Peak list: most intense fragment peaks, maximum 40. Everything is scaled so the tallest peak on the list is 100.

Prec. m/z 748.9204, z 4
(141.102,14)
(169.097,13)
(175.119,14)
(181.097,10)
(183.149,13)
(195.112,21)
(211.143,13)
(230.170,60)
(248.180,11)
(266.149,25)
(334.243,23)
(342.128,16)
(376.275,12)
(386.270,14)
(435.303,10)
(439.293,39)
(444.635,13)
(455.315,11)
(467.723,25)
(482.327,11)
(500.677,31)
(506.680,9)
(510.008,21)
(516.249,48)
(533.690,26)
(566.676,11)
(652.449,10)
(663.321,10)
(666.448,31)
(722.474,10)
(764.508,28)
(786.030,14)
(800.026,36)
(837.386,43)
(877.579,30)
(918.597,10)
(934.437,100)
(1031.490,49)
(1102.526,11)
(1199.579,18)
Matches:
#1 (tmt)-RIPVLS(ph)PK(tmt)PVAPPAPPSSSQLC(cam)R	near certain
PTMs: a TMT 6/10/11-plex tag on the N-terminus, phosphorylation on S6, a TMT 6/10/11-plex tag on K8 and carbamidomethylation on C22; Monoisotopic mass: 2991.6499 Da; Share of listed intensity explained: 75%; Bonds covered: 8 of 22; Order not shown by the fragments: I2-P12, S19-C22
Explained peaks: 141.102 = AP-28 internal, 169.097 = AP internal, 175.119 = y1, 183.149 = IP-28 internal, 195.112 = PP internal, 211.143 = IP internal, 230.170 = whole tag, 266.149 = APP internal, 386.270 = b1, 439.293 = b6-98^2, 455.315 = PK(tmt) internal, 467.723 = y8^2, 482.327 = b2-17, 516.249 = y9^2, 663.321 = y5, 666.448 = b8-98^2, 722.474 = PK(tmt)PVA internal, 764.508 = b10-98^2, 800.026 = b11-98^2, 837.386 = y7, 877.579 = b6-98, 934.437 = y8, 1031.490 = y9, 1102.526 = y10, 1199.579 = y11

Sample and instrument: Organism: Homo sapiens. The sample was digested using trypsin. Spectrometer: Q Exactive.